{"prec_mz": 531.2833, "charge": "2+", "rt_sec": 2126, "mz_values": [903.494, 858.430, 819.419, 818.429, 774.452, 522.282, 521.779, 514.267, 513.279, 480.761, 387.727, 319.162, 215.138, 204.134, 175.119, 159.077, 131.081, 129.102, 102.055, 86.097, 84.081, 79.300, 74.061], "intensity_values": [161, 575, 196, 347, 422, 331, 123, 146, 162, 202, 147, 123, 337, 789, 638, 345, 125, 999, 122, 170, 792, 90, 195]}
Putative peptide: TGESVRLDGK 99%
Modified residues: none
Formula: C43H76N14O17
Precursor mass error: +0.7 ppm
From protein: Integration host factor subunit beta (ihfB, Q51473)
Location: 66-75
Protein's organism: Pseudomonas aeruginosa
Ion assignments: {"74.061": "a(1)", "84.081": "K-NH3 immonium", "86.097": "L/I immonium", "102.055": "E immonium", "129.102": "y(1)-H2O", "131.081": "a(2)", "159.077": "b(2)", "204.134": "y(2)", "319.162": "y(3)", "387.727": "y(7)++", "480.761": "y(9)++", "522.282": "prec-H2O++", "774.452": "y(7)", "858.430": "b(8)", "903.494": "y(8)"}

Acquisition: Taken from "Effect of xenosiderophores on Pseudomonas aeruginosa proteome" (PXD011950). Source species: Pseudomonas aeruginosa PAO1. Sample conditions: strain: PAO1; material: cell lysate; medium: iron-starvation medium. Digestion enzyme: trypsin. MS instrument: Q Exactive.